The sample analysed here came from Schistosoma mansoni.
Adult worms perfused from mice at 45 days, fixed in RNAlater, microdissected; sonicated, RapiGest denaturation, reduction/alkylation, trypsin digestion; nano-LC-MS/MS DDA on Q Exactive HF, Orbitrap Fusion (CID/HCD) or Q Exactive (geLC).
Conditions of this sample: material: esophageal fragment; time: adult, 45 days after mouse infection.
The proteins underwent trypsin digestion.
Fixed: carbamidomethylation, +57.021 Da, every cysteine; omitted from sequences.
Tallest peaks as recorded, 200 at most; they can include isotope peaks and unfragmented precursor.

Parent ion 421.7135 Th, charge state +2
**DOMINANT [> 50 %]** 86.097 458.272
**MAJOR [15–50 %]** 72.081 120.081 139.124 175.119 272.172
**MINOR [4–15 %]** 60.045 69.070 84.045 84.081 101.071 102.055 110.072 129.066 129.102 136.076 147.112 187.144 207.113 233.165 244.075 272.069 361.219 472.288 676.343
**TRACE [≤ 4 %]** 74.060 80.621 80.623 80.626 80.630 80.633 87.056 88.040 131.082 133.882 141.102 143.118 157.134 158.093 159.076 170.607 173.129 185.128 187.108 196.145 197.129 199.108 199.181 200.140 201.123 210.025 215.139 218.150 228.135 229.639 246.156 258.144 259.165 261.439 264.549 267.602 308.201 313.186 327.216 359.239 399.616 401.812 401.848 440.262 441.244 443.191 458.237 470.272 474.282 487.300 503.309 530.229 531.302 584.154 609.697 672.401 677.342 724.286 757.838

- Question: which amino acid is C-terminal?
  Arginine, R.

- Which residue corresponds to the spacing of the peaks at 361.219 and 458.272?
  Taking the difference yields 97.053, in agreement with proline (P), residue mass 97.053.

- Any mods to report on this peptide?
  Yes, namely cyclisation to pyroglutamate on the N-terminus.

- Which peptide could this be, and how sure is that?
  {"[-17.0265]-QCIPSVR": 0.90}

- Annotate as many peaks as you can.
  175.119 = y1, 361.219 = y3, 458.272 = y4, 229.639 = y4++, 272.069 = b2, 158.093 = y1-NH3, 440.262 = y4-H2O, 441.244 = y4-NH3, 84.045 = a1, 244.075 = a2, 187.108 = SV internal, 60.045 = Imm-S, 72.081 = Imm-V, 86.097 = Imm-L/I, 101.071 = Imm-Q

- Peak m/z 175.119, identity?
  m/z 175.119 is due to y1, that is, the last residue (R), charge 1+.